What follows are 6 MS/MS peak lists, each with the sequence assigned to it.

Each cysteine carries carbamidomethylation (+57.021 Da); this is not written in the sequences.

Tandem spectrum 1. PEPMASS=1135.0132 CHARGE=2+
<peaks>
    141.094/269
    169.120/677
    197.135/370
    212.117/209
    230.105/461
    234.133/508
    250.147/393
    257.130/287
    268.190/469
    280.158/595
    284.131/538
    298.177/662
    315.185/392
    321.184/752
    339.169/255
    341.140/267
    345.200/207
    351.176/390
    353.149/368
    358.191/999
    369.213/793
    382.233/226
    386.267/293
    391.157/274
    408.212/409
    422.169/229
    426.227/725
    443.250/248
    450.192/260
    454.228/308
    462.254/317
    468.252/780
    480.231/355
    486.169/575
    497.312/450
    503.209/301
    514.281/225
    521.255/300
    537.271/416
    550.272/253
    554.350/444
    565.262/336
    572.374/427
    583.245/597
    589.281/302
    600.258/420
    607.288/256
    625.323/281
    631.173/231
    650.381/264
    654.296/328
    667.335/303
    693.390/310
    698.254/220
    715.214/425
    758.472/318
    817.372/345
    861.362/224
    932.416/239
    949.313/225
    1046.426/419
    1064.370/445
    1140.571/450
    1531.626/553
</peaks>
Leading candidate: APVTQQLPGESDNDYADFSSK
Confidence: highly likely
Formula: C97H145N25O38
Bonds covered: 9 of 20
Order not fixed by the main ion series: A1-T4, P8-D12, A16-D17, S19-K21
Peaks accounted for: 250.147 (b3-H2O), 298.177 (PVT internal), 321.184 (y3), 369.213 (b4), 468.252 (y4), 480.231 (b5-NH3), 565.262 (y5-H2O), 625.323 (b6), 654.296 (y6), 817.372 (y7), 932.416 (y8), 1046.426 (y9), 1531.626 (y14)

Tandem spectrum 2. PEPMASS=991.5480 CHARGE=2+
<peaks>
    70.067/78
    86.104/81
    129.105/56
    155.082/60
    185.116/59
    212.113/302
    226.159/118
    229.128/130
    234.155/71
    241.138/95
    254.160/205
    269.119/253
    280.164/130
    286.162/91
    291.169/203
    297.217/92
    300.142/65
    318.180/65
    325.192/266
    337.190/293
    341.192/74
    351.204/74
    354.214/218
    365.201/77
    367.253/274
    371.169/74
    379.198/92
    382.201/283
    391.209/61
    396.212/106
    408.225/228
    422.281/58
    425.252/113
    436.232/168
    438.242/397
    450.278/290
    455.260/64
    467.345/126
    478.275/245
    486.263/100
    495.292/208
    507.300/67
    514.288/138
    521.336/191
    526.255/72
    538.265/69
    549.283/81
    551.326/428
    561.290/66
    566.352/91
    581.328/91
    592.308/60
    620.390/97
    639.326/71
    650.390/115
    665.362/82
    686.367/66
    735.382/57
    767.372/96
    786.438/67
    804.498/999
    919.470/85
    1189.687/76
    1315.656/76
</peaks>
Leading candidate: LGPNIAVQGNVDPGVLFGSK
Confidence: highly likely
Formula: C89H144N24O27
Bonds covered: 10 of 19
Order not fixed by the main ion series: L1-N4, V7-V11, P13-G14, S19-K20
Peaks accounted for: 70.067 (P immonium), 129.105 (y1-H2O), 234.155 (y2), 291.169 (y3), 318.180 (LFG internal), 325.192 (PNI internal), 354.214 (a4), 382.201 (b4), 438.242 (y4), 478.275 (b5-NH3), 495.292 (b5), 549.283 (b6-NH3), 551.326 (y5), 566.352 (b6), 650.390 (y6), 735.382 (y15-H2O^2), 786.438 (y8-H2O), 804.498 (y8), 919.470 (y9), 1315.656 (b14-NH3)

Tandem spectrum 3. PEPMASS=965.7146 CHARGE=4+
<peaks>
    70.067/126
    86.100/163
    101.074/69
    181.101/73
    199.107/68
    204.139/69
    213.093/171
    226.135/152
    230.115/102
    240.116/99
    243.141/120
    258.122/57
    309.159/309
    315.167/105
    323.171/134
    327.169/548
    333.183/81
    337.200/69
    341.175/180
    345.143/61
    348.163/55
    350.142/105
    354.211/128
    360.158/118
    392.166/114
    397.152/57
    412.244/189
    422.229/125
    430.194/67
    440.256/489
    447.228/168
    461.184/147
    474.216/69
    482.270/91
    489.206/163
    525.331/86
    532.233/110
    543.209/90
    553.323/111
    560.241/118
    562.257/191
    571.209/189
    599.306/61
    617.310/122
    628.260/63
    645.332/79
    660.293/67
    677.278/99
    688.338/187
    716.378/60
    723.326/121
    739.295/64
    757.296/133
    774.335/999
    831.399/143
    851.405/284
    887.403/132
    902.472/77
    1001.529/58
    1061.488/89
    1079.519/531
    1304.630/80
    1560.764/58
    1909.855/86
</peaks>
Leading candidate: KPDFEAYIDPQKQYADAVIEVLPTQLIPDDNEGK
Confidence: highly likely
Formula: C174H267N41O58
Bonds covered: 15 of 33
Order not fixed by the main ion series: K1-D3, F4-E5, I8-D9, P10-Q11, K12-Q13, Y14-D16, A17-L26, G33-K34
Peaks accounted for: 70.067 (P immonium), 86.100 (L/I immonium), 101.074 (Q immonium), 181.101 (PT-H2O internal), 199.107 (PT internal), 204.139 (y2), 213.093 (PD internal), 230.115 (TQ internal), 243.141 (IE internal), 309.159 (b5^2), 315.167 (y3-H2O), 323.171 (b3-H2O), 327.169 (PTQ internal), 333.183 (y3), 341.175 (b3), 348.163 (FEA internal), 350.142 (YAD internal), 360.158 (PDF internal), 430.194 (y4-NH3), 440.256 (LPTQ internal), 447.228 (y4), 489.206 (PDFE internal), 560.241 (PDFEA internal), 562.257 (y5), 571.209 (PDDNE internal), 599.306 (b5-H2O), 617.310 (b5), 677.278 (y6), 688.338 (b6), 716.378 (PQKQYA internal), 757.296 (y7-NH3), 774.335 (y7), 851.405 (b7), 887.403 (y8), 1061.488 (b9-H2O), 1079.519 (b9), 1304.630 (b11), 1560.764 (b13), 1909.855 (b16)

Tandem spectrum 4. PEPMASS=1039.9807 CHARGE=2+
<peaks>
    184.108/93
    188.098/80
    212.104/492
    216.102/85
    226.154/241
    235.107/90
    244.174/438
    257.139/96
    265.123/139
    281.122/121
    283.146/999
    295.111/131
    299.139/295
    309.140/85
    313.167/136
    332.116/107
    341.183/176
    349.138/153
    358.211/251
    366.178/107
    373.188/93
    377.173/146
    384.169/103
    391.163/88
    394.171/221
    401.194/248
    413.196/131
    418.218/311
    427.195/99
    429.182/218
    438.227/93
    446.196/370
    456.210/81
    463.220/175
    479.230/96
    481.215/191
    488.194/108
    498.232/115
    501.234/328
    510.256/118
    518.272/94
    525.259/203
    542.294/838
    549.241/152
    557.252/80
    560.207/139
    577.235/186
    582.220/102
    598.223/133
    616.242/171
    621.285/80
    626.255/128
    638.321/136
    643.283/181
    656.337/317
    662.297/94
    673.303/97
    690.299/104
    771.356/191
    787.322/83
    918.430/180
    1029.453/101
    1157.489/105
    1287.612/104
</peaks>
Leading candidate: NTPNAYMLQQFDNPSNPK
Confidence: almost certain
Formula: C90H135N25O30S
Bonds covered: 9 of 17
Order not fixed by the main ion series: N1-T2, P3-N4, Y6-M7, L8-Q10, P14-S15, N16-K18
Peaks accounted for: 188.098 (a2), 216.102 (b2), 226.154 (y2-H2O), 281.122 (NPS-H2O internal), 283.146 (PNA internal), 299.139 (NPS internal), 341.183 (y3-NH3), 358.211 (y3), 373.188 (MLQ internal), 391.163 (QFD internal), 427.195 (b4), 479.230 (AYML internal), 481.215 (b5-NH3), 498.232 (b5), 525.259 (y5-NH3), 542.294 (y5), 638.321 (y6-H2O), 643.283 (b6-H2O), 656.337 (y6), 771.356 (y7), 918.430 (y8), 1029.453 (y9-NH3), 1287.612 (y11)

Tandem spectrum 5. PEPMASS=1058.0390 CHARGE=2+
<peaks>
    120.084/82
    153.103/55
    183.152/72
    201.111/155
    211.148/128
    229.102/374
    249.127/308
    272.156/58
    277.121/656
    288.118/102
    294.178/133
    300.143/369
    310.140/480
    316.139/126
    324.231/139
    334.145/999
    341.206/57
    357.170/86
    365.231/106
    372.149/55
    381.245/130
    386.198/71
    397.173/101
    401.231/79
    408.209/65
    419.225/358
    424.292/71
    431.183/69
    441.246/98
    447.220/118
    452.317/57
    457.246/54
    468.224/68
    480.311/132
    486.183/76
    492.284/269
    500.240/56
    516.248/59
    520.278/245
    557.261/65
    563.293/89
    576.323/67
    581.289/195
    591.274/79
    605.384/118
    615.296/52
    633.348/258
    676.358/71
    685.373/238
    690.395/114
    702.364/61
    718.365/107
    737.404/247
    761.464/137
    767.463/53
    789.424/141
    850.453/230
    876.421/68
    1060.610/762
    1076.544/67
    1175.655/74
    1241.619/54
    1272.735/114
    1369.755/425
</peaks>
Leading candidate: FEGIPMAPPDPILGVSEAFK
Confidence: almost certain
Formula: C99H151N21O28S
Bonds covered: 12 of 19
Order not fixed by the main ion series: F1-E2, P5-A7, P11-I12, G14-V15, S16-E17, F19-K20
Peaks accounted for: 120.084 (a1), 183.152 (IP-CO internal), 201.111 (PM-CO internal), 211.148 (IP internal), 229.102 (PM internal), 249.127 (a2), 277.121 (b2), 288.118 (SEA internal), 294.178 (y2), 300.143 (PMA internal), 310.140 (PPD internal), 316.139 (b3-H2O), 324.231 (PIL internal), 334.145 (b3), 365.231 (y3), 447.220 (b4), 520.278 (PPDPI internal), 563.293 (y5-H2O), 581.289 (y5), 676.358 (y13-H2O^2), 685.373 (y13^2), 737.404 (y7), 850.453 (y8), 1060.610 (y10), 1175.655 (y11), 1272.735 (y12), 1369.755 (y13)

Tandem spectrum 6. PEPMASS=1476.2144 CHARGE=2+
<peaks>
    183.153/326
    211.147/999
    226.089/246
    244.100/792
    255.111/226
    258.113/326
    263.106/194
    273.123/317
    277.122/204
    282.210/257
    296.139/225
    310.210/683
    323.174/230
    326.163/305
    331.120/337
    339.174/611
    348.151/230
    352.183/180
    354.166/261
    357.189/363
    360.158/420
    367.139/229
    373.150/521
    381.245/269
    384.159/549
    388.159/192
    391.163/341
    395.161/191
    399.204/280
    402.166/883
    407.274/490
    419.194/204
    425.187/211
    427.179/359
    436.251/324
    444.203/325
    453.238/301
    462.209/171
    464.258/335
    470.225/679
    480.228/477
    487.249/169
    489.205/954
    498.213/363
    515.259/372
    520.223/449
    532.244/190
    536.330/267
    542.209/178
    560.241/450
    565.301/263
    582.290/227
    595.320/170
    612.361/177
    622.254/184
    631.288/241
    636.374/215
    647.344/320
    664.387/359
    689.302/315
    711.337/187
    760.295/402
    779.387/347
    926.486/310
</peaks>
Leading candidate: ASNELPLVGNTAPDFEAEAVFDQEFIK
Confidence: highly likely
Formula: C133H199N31O45
Bonds covered: 8 of 26
Order not fixed by the main ion series: A1-N3, P6-V20, F25-K27
Peaks accounted for: 255.111 (b3-H2O), 273.123 (b3), 339.174 (NEL-H2O internal), 357.189 (NEL internal), 360.158 (PDF internal), 384.159 (b4-H2O), 391.163 (FDQ internal), 402.166 (b4), 407.274 (y3), 489.205 (PDFE internal), 498.213 (b5-NH3), 515.259 (b5), 520.223 (FDQE internal), 536.330 (y4), 560.241 (PDFEA internal), 647.344 (y5-NH3), 664.387 (y5), 689.302 (PDFEAE internal), 779.387 (y6), 926.486 (y7)

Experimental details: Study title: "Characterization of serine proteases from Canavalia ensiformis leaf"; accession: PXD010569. Biological source: Canavalia ensiformis. Serine protease activity in a water extract of Canavalia ensiformis leaves was enriched by benzamidine-sepharose affinity chromatography. The enriched fraction was separated by SDS-PAGE, and gel bands were excised and analysed by LC-MS/MS to identify the proteases. Proteolytic enzyme: trypsin. Mass spectrometer: Q-Tof micro.